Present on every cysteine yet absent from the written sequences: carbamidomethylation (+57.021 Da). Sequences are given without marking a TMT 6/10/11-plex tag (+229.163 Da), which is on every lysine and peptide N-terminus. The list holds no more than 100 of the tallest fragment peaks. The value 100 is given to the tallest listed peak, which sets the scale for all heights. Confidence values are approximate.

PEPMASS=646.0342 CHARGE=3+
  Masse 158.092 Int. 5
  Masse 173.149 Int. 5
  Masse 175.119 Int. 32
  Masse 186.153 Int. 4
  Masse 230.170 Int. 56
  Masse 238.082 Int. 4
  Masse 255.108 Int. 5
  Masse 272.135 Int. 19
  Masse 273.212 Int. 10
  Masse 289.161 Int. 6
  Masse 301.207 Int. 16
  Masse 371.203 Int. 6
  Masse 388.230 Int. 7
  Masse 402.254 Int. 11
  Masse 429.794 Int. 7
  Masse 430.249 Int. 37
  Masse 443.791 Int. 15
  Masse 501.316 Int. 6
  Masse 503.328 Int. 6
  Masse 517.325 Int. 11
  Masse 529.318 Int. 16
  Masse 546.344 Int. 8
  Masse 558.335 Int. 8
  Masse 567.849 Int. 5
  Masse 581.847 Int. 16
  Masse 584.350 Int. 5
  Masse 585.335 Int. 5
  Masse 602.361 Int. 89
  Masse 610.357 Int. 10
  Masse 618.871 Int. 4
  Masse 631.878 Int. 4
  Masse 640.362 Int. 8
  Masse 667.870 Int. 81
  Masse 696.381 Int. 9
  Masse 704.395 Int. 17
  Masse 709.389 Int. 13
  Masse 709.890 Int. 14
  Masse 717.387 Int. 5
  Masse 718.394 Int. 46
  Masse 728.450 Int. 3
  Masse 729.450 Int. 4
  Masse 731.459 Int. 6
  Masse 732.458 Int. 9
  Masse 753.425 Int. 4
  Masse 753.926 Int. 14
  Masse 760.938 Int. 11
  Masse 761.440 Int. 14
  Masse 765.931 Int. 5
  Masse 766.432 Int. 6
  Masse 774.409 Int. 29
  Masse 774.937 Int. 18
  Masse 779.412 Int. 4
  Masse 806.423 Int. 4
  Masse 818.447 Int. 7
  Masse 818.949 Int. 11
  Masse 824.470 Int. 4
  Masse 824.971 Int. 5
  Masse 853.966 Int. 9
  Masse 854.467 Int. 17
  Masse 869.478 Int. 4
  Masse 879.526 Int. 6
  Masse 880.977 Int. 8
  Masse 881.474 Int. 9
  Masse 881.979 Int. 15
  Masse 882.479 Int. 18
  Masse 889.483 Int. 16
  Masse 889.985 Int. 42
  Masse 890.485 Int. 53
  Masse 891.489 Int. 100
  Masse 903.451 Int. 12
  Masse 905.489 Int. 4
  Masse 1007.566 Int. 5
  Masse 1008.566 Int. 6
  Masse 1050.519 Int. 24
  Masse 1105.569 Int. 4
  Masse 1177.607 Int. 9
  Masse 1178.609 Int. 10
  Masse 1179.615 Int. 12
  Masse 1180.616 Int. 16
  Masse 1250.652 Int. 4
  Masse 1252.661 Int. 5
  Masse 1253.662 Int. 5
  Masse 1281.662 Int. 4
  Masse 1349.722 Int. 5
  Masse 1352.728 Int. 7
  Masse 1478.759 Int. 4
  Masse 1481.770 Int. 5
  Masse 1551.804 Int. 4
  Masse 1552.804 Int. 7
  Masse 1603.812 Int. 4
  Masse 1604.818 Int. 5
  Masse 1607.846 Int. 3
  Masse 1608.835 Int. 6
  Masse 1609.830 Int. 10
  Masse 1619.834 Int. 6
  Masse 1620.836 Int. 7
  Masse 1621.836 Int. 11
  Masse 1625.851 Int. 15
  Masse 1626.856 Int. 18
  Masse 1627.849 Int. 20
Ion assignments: 158.092: y1-NH3, 175.119: y1, 230.170: cleaved tag, 272.135: y2-NH3, 273.212: a1, 289.161: y2, 301.207: b1, 371.203: y3-NH3, 388.230: y3, 402.254: a2, 430.249: b2, 443.791: b4²⁺, 501.316: y4, 517.325: b5²⁺, 529.318: b3, 581.847: b6²⁺, 584.350: y5-H2O, 585.335: y5-NH3, 602.361: y5, 610.357: b7²⁺, 640.362: precursor-NH3³⁺, 667.870: b8²⁺, 704.395: y10²⁺, 709.389: b9-H2O²⁺, 709.890: b9-H2O²⁺+i, 717.387: y6, 718.394: b9²⁺, 753.926: y11²⁺, 765.931: b10-H2O²⁺, 766.432: b10-H2O²⁺+i, 774.409: y7, 774.937: b10²⁺, 818.447: y12²⁺, 818.949: y12²⁺+i, 824.470: b11²⁺, 824.971: b11²⁺+i, 903.451: y8, 1050.519: y9
Peptide: AEVKFEGDTLVNR
How sure: secure
Mods: only the fixed ones
Calculated monoisotopic mass: 1935.0831 Da
Precursor mass error: -1.2 ppm
Intensity explained: 52%
Bond coverage: 12 of 12
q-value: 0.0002
Organism: Aequorea victoria
Precursor neutral mass: 1935.081 Da
Order taken from the database: none

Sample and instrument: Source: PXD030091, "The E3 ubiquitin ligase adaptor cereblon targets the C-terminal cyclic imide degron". The study's record names Homo sapiens and Bos taurus. The sample: strain: MM.1S; material: cells. Proteins were digested with trypsin. Fragmentation was carried out by HCD, with Orbitrap Fusion Lumos as the instrument.